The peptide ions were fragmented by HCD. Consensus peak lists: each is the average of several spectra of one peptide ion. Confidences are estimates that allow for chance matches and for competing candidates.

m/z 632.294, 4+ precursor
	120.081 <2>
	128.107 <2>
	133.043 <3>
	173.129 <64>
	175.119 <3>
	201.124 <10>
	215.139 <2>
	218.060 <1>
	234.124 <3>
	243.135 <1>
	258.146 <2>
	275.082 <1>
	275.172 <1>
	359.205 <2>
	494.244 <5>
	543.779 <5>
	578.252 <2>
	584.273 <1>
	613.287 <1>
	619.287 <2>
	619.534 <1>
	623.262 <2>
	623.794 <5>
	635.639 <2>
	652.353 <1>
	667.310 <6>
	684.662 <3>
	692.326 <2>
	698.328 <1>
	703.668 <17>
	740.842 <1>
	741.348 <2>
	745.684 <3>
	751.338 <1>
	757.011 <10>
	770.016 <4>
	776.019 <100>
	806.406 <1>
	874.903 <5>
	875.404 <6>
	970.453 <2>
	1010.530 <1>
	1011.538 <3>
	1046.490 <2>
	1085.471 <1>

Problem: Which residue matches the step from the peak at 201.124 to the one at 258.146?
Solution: The gap equals 57.022 and corresponds to glycine (G), which has a residue mass of 57.021.

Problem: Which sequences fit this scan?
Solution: SIGC(cam)GFRPGNFSC(cam)VSAC(cam)GPRPSR, 99%

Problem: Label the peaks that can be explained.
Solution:
120.081: F immonium
133.043: C(cam) immonium
173.129: a2
175.119: y1
201.124: b2
218.060: internal GC(cam)
258.146: b3
275.082: internal GC(cam)G
359.205: y3
494.244: y9²⁺
543.779: y10²⁺
623.794: y11²⁺
635.639: y17³⁺
652.353: y6-NH3
667.310: y12²⁺
684.662: y18³⁺
703.668: y19³⁺
740.842: y13²⁺
741.348: y13²⁺+i
757.011: y20³⁺
776.019: y21³⁺
874.903: y16²⁺
875.404: y16²⁺+i
970.453: y9-NH3
1046.490: b10

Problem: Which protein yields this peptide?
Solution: Keratin, type II cuticular Hb3 (KRT83, P78385), residues 7 to 29.

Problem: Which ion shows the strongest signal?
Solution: The annotation at m/z 776.019 is y21³⁺, which stands for the last 21 residues (GCGFRPGNFSCVSACGPRPSR), charge 3+.